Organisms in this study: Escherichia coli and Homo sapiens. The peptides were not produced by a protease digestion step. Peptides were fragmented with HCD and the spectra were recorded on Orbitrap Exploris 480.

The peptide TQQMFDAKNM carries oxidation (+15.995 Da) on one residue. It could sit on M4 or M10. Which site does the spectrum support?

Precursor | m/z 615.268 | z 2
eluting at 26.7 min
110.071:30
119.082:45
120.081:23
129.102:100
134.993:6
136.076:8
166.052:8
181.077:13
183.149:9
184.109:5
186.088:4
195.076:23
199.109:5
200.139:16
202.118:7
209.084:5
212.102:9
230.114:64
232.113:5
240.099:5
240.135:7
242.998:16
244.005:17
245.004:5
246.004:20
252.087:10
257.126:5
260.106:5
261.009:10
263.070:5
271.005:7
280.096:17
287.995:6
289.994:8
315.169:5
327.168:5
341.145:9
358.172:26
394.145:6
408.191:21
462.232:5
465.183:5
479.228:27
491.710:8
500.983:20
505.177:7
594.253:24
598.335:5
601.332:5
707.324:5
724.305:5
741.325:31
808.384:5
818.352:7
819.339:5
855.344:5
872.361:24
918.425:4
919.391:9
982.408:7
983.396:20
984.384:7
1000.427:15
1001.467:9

When tested against y4 at 479.228, y5 at 594.253 and y6 at 741.325, the placement at M10 holds and the placement at M4 does not. The modification sits at M10, so the peptide is TQQMFDAKNM[Oxidation].

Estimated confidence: firm, 99%
Marked peaks: 120.081 = immonium F | 166.052 = y1 | 200.139 = int. AK | 202.118 = a2 | 212.102 = b2-H2O | 230.114 = b2 | 232.113 = int. QM-CO | 257.126 = int. QQ | 260.106 = int. QM | 263.070 = y2-NH3 | 280.096 = y2 | 341.145 = b3-NH3 | 358.172 = b3 | 394.145 = int. MFD | 408.191 = y3 | 462.232 = int. FDAK | 465.183 = int. MFDA | 479.228 = y4 | 491.710 = y8-H2O^2 | 594.253 = y5 | 741.325 = y6 | 855.344 = y7-NH3 | 872.361 = y7 | 982.408 = y8-H2O | 983.396 = y8-NH3 | 1000.427 = y8